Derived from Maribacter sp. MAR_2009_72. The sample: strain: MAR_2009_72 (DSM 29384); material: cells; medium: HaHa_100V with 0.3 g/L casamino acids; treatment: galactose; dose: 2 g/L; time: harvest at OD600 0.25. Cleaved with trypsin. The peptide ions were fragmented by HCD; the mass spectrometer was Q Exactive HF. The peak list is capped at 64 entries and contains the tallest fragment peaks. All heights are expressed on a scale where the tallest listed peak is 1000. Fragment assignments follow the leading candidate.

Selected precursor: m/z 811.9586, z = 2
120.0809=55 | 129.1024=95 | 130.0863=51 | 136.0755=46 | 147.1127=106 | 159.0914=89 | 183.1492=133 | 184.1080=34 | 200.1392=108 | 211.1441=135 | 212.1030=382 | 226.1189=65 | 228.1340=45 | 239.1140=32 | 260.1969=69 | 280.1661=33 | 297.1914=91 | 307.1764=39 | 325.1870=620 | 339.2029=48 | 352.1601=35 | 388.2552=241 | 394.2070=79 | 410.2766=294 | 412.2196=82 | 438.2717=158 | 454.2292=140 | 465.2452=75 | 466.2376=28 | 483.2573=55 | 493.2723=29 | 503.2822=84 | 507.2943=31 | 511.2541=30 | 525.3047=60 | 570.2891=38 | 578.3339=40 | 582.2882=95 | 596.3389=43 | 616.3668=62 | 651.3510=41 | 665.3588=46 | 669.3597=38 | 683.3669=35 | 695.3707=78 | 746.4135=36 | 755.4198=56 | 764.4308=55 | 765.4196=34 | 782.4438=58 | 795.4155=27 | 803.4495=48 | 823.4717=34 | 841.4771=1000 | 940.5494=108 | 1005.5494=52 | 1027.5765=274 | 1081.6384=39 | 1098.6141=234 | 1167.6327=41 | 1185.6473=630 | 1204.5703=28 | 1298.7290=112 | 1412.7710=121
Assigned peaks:
147.11,y(1) +K
260.20,y(2) +I
388.26,y(4) +GA
503.28,y(5) +N[+0.9840]
616.37,y(6) +L
841.48,y(8) +PQ
940.55,y(9) +V
1027.58,y(10) +S
1098.61,y(11) +A
1185.65,y(12) +S
1298.73,y(13) +I
1412.77,y(14) +N
755.42,y(15)²⁺ +P
211.14,b(2) +LP
325.19,b(3) +N
438.27,b(4) +I
525.30,b(5) +S
596.34,b(6) +A
683.37,b(7) +S
782.44,b(8) +V
129.10,y(1)-H2O
130.09,y(1)-NH3
1167.63,y(12)-H2O
746.41,y(15)-H2O²⁺
307.18,b(3)-H2O
507.29,b(5)-H2O
578.33,b(6)-H2O
665.36,b(7)-H2O
764.43,b(8)-H2O
765.42,b(8)-NH3
183.15,a(2)
297.19,a(3)
410.28,a(4)
803.45,p-NH3²⁺
184.11,int PN-CO
200.14,int NI-CO
212.10,int PN
226.12,int PQ
228.13,int NI
339.20,int PQL
412.22,int PNIS
454.23,int PQLN[+0.9840]
483.26,int PNISA
511.25,int PQLN[+0.9840]G
570.29,int PNISAS
582.29,int PQLN[+0.9840]GA
What it could be: {"LPNISASVPQLN[+0.9840]GAIK": "high"}
Mods: deamidation on N12
Mass error: -0.8 ppm
Bonds covered: 13 of 15
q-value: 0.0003
Residues whose order the peaks leave open: P9-Q10, G13-A14